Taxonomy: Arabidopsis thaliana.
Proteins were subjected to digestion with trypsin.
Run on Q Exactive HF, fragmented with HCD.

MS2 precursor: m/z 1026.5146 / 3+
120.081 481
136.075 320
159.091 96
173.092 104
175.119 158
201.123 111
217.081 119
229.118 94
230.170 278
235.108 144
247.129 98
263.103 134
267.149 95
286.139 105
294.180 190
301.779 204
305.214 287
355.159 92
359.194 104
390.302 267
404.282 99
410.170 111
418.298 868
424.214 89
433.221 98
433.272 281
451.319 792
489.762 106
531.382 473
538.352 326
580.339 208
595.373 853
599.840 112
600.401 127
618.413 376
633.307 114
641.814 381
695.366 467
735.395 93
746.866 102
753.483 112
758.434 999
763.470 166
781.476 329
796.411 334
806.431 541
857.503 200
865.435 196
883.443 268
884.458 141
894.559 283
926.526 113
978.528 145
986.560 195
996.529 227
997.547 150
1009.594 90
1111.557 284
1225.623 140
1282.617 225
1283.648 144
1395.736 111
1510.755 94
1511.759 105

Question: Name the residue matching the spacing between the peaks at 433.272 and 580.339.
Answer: Subtraction gives 147.067, which matches the residue mass of phenylalanine (F) (147.068).

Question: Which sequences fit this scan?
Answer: (+304.21)-GAFDTSLDNGIDFFDTAEVYGSK(+304.21)
Estimated confidence: very strong, 99%

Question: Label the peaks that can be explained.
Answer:
758.434	y4
595.373	y3
451.319	y1
120.081	imm F
695.366	b4
796.411	b5
538.352	y2
136.075	imm Y
305.214	cleaved tag
1111.557	b8
433.272	b2
883.443	b6
996.529	b7
1282.617	b10
580.339	b3
857.503	y5
865.435	b6-18
978.528	b7-18
235.108	internal FD-28
263.103	internal FD
217.081	internal DT
410.170	internal DFF
201.123	internal SL
286.139	internal GID
173.092	internal TA
229.118	internal LD